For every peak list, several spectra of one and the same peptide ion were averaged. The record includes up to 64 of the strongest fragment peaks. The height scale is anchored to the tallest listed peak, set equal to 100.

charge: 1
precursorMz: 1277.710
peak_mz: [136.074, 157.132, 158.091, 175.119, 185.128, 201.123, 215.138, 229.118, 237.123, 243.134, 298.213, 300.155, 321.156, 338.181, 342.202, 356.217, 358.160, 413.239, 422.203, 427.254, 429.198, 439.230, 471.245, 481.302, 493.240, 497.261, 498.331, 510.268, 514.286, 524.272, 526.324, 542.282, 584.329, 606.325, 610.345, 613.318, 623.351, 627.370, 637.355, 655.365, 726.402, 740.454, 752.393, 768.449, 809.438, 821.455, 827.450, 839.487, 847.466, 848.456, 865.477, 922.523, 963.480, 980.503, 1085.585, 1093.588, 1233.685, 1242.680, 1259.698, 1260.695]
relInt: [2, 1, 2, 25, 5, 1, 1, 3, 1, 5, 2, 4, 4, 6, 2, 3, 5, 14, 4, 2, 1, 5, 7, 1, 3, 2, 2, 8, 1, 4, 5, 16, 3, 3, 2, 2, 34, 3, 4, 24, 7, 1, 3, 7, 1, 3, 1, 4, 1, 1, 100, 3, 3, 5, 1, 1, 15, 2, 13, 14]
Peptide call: LALDIEIATYR
Probability: 50%
Other contenders: LALDLEIATYR, 50%
Mass alone cannot separate the I and L versions.
Fragment ions under the best match:
y1: 175.119
y2: 338.181
y3: 439.230
y4: 510.268
y5: 623.351
y6: 752.393
y7: 865.477
y8: 980.503
y9: 1093.588
b2: 185.128
b3: 298.213
b4: 413.239
b5: 526.324
b6: 655.365
b7: 768.449
b8: 839.487
y5-NH3: 606.325
y7-H2O: 847.466
y7-NH3: 848.456
y8-NH3: 963.480
b6-H2O: 637.355
b9-H2O: 922.523
b10-H2O: 1085.585
a2: 157.132
a5: 498.331
a6: 627.370
a7: 740.454
parent-H2O: 1259.698
LD-CO internal: 201.123
IE-CO internal: 215.138
LD internal: 229.118
IE internal: 243.134
ALD internal: 300.155
LDI internal: 342.202
IEI internal: 356.217
DIE internal: 358.160
IEIA internal: 427.254
LDIE internal: 471.245
imm. Y: 136.074
parent-H2O iso1: 1260.695

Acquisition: Species of origin: Homo sapiens. MS/MS fragmentation: HCD.